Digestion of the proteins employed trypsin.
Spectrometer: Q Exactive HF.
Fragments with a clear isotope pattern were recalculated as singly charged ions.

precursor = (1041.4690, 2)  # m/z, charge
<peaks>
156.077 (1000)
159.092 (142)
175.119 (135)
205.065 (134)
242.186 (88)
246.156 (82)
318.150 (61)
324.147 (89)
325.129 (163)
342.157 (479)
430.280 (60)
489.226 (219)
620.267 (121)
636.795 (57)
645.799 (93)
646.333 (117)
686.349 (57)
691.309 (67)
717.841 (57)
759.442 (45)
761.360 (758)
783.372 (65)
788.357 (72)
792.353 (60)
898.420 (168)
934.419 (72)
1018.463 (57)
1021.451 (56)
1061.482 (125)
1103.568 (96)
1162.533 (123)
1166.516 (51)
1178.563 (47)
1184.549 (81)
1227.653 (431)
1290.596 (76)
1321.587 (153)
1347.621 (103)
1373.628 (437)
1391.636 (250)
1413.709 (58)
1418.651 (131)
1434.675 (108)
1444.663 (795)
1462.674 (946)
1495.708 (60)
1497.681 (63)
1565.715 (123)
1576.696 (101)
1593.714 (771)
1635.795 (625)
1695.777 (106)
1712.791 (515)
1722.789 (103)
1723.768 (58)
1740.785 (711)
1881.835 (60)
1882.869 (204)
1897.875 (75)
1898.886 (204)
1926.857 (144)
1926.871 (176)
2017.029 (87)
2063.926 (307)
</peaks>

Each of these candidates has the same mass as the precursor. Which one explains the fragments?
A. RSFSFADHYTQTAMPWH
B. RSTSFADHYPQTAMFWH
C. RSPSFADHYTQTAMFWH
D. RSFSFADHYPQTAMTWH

Candidate C: RSPSFADHYTQTAMFWH.

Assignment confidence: secure, 99%
Annotated peaks: 156.08 y1, 342.16 y2, 489.23 y3, 620.27 y4, 691.31 y5, 792.35 y6, 1021.45 y8, 1321.59 y10, 646.33 b6, 761.36 b7, 898.42 b8, 1061.48 b9, 1162.53 b10, 1290.60 b11, 645.80 b11^2+, 1391.64 b12, 1462.67 b13, 1593.71 b14, 1740.79 b15, 1926.86 b16, 324.15 y2-18, 1166.52 y9-18, 636.80 b11-18^2+, 1373.63 b12-18, 1444.66 b13-18, 1576.70 b14-17, 788.36 b14-18^2+, 1722.79 b15-18, 1723.77 b15-17, 1434.68 a13, 1565.72 a14, 1712.79 a15, 159.09 Imm-W